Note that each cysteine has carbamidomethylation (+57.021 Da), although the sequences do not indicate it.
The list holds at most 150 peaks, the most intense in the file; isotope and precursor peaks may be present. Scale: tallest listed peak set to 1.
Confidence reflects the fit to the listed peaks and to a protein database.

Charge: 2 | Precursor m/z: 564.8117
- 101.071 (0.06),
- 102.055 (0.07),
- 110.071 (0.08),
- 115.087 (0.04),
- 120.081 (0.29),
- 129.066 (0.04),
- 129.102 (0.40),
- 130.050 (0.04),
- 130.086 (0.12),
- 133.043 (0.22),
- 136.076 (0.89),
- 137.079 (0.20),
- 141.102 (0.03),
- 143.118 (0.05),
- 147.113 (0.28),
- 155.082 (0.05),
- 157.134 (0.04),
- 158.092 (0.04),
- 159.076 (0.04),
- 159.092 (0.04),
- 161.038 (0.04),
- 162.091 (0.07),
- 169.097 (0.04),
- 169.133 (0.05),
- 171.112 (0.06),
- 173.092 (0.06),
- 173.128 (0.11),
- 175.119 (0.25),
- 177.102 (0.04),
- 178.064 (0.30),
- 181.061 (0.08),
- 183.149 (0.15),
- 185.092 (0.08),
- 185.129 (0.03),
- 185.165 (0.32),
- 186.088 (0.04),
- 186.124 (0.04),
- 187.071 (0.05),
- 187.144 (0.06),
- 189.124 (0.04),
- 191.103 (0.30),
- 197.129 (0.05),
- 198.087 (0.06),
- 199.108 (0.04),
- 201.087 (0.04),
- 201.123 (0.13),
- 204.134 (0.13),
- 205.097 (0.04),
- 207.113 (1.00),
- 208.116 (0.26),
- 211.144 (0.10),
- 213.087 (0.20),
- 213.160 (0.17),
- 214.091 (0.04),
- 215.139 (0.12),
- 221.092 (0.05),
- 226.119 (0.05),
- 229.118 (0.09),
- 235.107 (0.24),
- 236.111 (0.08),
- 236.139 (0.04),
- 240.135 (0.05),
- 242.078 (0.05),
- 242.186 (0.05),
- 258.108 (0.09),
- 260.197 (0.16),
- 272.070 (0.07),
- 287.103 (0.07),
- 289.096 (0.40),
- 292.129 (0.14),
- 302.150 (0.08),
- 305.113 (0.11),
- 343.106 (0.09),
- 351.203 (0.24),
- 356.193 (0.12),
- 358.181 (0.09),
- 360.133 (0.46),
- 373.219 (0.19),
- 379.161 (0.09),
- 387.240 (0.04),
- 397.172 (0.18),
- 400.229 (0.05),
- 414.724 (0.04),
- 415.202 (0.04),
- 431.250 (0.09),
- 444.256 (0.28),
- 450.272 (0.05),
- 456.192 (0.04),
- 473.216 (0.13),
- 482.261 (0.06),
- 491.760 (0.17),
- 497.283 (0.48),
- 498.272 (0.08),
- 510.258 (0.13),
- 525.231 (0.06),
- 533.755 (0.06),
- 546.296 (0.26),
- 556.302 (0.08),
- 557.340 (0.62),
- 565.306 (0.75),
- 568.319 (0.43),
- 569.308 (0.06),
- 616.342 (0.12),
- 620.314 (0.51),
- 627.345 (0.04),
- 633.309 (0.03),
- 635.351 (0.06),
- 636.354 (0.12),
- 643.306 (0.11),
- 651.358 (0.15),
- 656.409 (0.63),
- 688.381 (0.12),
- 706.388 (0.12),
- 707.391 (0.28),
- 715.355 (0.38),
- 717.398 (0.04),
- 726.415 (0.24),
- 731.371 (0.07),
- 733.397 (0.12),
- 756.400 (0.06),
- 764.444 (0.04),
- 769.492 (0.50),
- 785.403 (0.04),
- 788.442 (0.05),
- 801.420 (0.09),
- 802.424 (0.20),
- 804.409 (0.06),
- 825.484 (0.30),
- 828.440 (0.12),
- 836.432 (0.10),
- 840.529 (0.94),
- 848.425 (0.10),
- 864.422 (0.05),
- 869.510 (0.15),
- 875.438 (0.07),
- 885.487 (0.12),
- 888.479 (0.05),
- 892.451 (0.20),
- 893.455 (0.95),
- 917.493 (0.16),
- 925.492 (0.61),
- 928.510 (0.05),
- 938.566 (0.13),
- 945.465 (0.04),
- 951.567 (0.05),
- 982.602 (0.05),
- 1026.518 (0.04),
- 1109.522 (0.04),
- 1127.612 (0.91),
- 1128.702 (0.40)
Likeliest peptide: CQALVLAPTR
Certainty: very strong
Alternative assignments: none in contention
PTMs: only the fixed ones | Calculated monoisotopic mass: 1127.6121 Da | Backbone bonds with an ion: 7 of 9
Peak identities: 840.529 -> y8; 656.409 -> y6; 557.340 -> y5; 769.492 -> y7; 360.133 -> b3; 289.096 -> b2; 444.256 -> y4; 175.119 -> y1; 133.043 -> a1; 373.219 -> y3; 473.216 -> b4; 356.193 -> y3-NH3; 836.432 -> b8-NH3; 343.106 -> b3-NH3; 556.302 -> prec-NH3²⁺; 272.070 -> b2-NH3; 101.071 -> Q immonium; 756.400 -> b7; 951.567 -> y9-NH3; 456.192 -> b4-NH3; 158.092 -> y1-NH3

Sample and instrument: The sample under study is from Nicotiana benthamiana. Recorded for this sample: material: leaf nuclear fractions and isolated Cajal bodies; extract: fluorescence-activated sorted nuclei and particles, crosslink reversed; method: label-free, Orbitrap Exploris 480, top20 HCD; pooled peak list. Protease used: trypsin. Note that fragments of known charge are reported as if singly charged.